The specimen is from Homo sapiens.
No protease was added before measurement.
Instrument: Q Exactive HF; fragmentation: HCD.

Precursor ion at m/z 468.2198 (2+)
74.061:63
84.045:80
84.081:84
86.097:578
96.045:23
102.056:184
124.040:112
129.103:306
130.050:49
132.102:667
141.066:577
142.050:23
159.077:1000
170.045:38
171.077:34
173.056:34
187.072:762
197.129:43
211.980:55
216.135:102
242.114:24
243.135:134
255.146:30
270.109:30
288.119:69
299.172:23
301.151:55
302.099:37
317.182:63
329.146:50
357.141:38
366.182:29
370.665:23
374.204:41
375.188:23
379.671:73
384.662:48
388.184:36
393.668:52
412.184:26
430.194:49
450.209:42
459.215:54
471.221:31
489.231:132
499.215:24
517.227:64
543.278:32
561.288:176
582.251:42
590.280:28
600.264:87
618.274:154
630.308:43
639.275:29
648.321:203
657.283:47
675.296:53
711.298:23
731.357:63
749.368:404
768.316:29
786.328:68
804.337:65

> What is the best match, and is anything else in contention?
GETSKGDEL, probability 0.95

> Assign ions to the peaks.
74.061 imm T; 84.045 imm E-18; 84.081 imm K-17; 86.097 imm L/I; 102.056 imm E; 132.102 y1; 159.077 a2; 173.056 int GD; 187.072 b2; 216.135 int SK; 243.135 y2-18; 270.109 b3-18; 288.119 b3; 299.172 int TSK-18; 301.151 int KGD; 302.099 int GDE; 317.182 int TSK; 329.146 b7-18^2; 357.141 b4-18; 366.182 y7-18^2; 374.204 int TSKG; 375.188 y7^2; 388.184 int SKGD; 393.668 b8-18^2; 430.194 int KGDE; 459.215 parent-18^2; 543.278 y5-18; 561.288 y5; 630.308 y6-18; 648.321 y6; 657.283 b7-18; 675.296 b7; 731.357 y7-18; 749.368 y7; 786.328 b8-18; 804.337 b8

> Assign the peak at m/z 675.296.
At m/z 675.296 the ion is b7, which denotes the first 7 residues (GETSKGD), charge 1+.

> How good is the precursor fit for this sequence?
Theoretical m/z 468.2195; mass error +0.7 ppm.

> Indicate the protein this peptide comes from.
Zinc finger MYM-type protein 3 (ZMYM3, Q14202), residues 1082 to 1090.